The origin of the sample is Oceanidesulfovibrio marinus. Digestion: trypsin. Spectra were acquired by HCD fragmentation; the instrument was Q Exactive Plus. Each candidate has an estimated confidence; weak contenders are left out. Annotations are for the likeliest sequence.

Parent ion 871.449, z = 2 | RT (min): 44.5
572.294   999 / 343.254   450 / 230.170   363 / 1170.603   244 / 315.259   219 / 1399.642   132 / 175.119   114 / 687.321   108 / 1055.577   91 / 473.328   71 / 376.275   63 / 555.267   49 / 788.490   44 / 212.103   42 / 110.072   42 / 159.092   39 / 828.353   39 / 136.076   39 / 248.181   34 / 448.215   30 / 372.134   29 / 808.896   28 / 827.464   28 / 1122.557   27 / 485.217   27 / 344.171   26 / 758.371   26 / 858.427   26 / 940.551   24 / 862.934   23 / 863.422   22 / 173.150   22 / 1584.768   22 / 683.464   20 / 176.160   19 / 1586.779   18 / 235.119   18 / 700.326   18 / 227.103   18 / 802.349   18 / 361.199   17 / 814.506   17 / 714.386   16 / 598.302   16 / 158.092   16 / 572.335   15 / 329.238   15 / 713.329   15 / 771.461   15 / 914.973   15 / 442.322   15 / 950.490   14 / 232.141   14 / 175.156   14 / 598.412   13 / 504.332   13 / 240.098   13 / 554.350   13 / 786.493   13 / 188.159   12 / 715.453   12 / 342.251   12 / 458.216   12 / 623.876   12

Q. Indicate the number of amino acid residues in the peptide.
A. A total of 12 residues.

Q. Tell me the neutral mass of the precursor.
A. 1740.883 Da, i.e. (m/z − 1.00728) × 2.

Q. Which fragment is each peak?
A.
* 572.294 = y4
* 343.254 = b1
* 230.170 = cleaved tag
* 1170.603 = b8
* 315.259 = a1
* 1399.642 = y11
* 175.119 = y1
* 687.321 = y5
* 1055.577 = b7
* 555.267 = y4-NH3
* 212.103 = internal PN
* 159.092 = imm. W
* 372.134 = internal PNC(+57.02)
* 827.464 = b5
* 485.217 = internal PNC(+57.02)L
* 344.171 = y2-NH3
* 940.551 = b6
* 862.934 = p-NH3^2
* 700.326 = y11^2
* 802.349 = y6
* 361.199 = y2
* 714.386 = b4
* 598.302 = internal PNC(+57.02)LI
* 158.092 = y1-NH3
* 713.329 = internal PNC(+57.02)LID
* 554.350 = b3
* 458.216 = y7^2

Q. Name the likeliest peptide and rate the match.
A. (+229.16)-LPNC(+57.02)LIDDPNWR
Conf.: near certain